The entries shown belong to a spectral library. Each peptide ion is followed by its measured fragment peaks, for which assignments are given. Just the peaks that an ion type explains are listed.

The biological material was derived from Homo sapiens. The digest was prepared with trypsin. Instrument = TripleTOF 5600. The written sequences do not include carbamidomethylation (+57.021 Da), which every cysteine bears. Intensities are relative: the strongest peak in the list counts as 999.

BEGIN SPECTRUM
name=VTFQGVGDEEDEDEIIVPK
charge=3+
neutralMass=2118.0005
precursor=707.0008
|m/z|abundance|Annotation|
|-----|-----|-----|
|86.0978|268|immonium L/I|
|120.0814|319|immonium F|
|129.1037|99|y1-H2O|
|201.1225|155|b2|
|227.0635|116|internal DE-H2O|
|243.1333|116|internal EI|
|244.1646|999|y2|
|245.0763|251|internal DE|
|276.1314|169|internal FQ|
|343.2315|355|y3|
|456.3229|170|y4|
|471.2429|153|internal DEII|
|489.1443|132|internal DEED|
|515.2679|116|b5-H2O|
|533.2675|186|b5|
|569.4037|198|y5|
|614.3361|132|b6-H2O|
|632.3450|153|b6|
|689.3652|150|b7|
|698.4449|137|y6|
|804.3847|100|b8|
|813.4702|319|y7|
|933.4333|99|b9|
|942.5008|149|y8|
|1057.5343|231|y9|
|1062.4785|91|b10|
END SPECTRUM
Confidence: 0.99

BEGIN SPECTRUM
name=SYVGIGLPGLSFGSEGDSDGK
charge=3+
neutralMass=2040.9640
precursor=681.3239
|m/z|abundance|Annotation|
|-----|-----|-----|
|86.0961|225|immonium L/I|
|120.0827|270|immonium F|
|136.0751|186|immonium Y|
|155.0825|135|internal PG|
|204.1320|184|y2|
|207.1118|174|internal SF-CO|
|223.1061|842|a2|
|235.1100|87|internal SF|
|251.1015|384|b2|
|258.1471|119|internal GLS|
|268.1636|191|internal GLP|
|319.1655|241|y3|
|327.2054|145|internal VGIG|
|406.1928|280|y4|
|502.2702|96|b5-H2O|
|521.2211|151|y5|
|559.2814|197|b6-H2O|
|578.2413|340|y6|
|667.7901|156|y14-H2O^2|
|672.3669|165|b7-H2O|
|676.7908|560|y14^2|
|689.2767|114|y7-H2O|
|690.3890|89|b7|
|707.2938|282|y7|
|794.3218|517|y8|
|844.4671|117|b9|
|851.3430|999|y9|
|998.3974|96|y10|
|1067.4430|144|y11-H2O|
|1085.4308|249|y11|
|1255.5449|105|y13|
|1334.5638|115|y14-H2O|
|1352.6093|250|y14|
END SPECTRUM
Confidence: 0.99

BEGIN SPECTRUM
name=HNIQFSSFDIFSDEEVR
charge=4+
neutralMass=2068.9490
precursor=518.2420
|m/z|abundance|Annotation|
|-----|-----|-----|
|84.0441|235|immonium E-H2O|
|86.0959|854|immonium L/I|
|120.0799|999|immonium F|
|175.1164|443|y1|
|207.1112|409|internal FS-CO|
|235.1075|579|internal FS|
|252.1080|615|b2|
|263.1035|174|internal FD|
|274.1874|643|y2|
|347.1811|618|b3-H2O|
|365.1926|620|b3|
|403.2302|417|y3|
|493.2585|530|b4|
|532.2761|926|y4|
|623.3021|153|b5-NH3|
|640.3221|434|b5|
|647.3100|585|y5|
|709.3545|232|b6-H2O|
|734.3233|327|y6|
|796.3799|232|b7-H2O|
|814.3901|132|b7|
|863.3953|319|y7-H2O|
|881.3932|710|y7|
|976.4805|145|y8-H2O|
|1058.4521|290|b9-H2O|
|1059.4375|145|b9-NH3|
|1076.4668|411|b9|
|1109.4982|153|y9|
END SPECTRUM
Confidence: 0.99

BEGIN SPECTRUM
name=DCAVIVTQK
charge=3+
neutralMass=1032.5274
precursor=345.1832
|m/z|abundance|Annotation|
|-----|-----|-----|
|84.0816|83|immonium K-NH3|
|86.0947|424|immonium L/I|
|129.1004|138|y1-H2O|
|130.0858|67|y1-NH3|
|147.1135|87|y1|
|238.1454|72|y4^2|
|258.1447|277|y2-NH3|
|275.1690|95|y2|
|276.0702|126|b2|
|339.1785|47|precursor-H2O^3|
|347.0993|912|b3|
|358.2038|58|y3-H2O|
|376.2177|845|y3|
|446.1675|999|b4|
|457.2762|118|y4-H2O|
|475.2902|768|y4|
|531.2541|55|a5|
|559.2460|182|b5|
|588.3771|51|y5|
END SPECTRUM
Confidence: 0.99

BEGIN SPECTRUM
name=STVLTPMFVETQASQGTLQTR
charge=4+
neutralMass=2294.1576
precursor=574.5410
|m/z|abundance|Annotation|
|-----|-----|-----|
|84.0459|129|immonium E-H2O|
|86.0957|265|immonium L/I|
|120.0794|426|immonium F|
|175.1170|112|y1|
|229.0994|153|internal PM|
|230.1156|153|internal TQ|
|270.1400|169|b3-H2O|
|276.1683|260|y2|
|288.1579|152|b3|
|393.2145|128|y7-H2O^2|
|404.2296|257|y3|
|517.3129|169|y4|
|618.3527|168|y5|
|657.3583|130|y6-H2O|
|658.3473|127|y6-NH3|
|675.3831|999|y6|
|785.4418|136|y7-H2O|
|803.4218|548|y7|
|872.4489|355|y8-H2O|
|877.4505|130|b8|
|890.4763|388|y8|
|943.4942|177|y9-H2O|
|961.5059|281|y9|
|1089.5645|151|y10|
END SPECTRUM
Confidence: 0.99

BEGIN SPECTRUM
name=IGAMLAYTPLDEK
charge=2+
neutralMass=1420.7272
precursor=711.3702
|m/z|abundance|Annotation|
|-----|-----|-----|
|86.0970|673|immonium L/I|
|136.0751|292|immonium Y|
|171.1111|292|b2|
|242.1545|471|b3|
|258.1464|289|y2-H2O|
|276.1545|247|y2|
|345.1927|239|a4|
|373.1844|318|b4|
|455.2156|436|internal PLDE|
|601.3182|999|y5|
|684.3546|174|y6-H2O|
|702.3773|609|y6|
|865.4208|554|y7|
|936.4658|993|y8|
|1049.5560|671|y9|
|1180.6022|210|y10|
|1308.6594|210|y12|
END SPECTRUM
Confidence: 0.99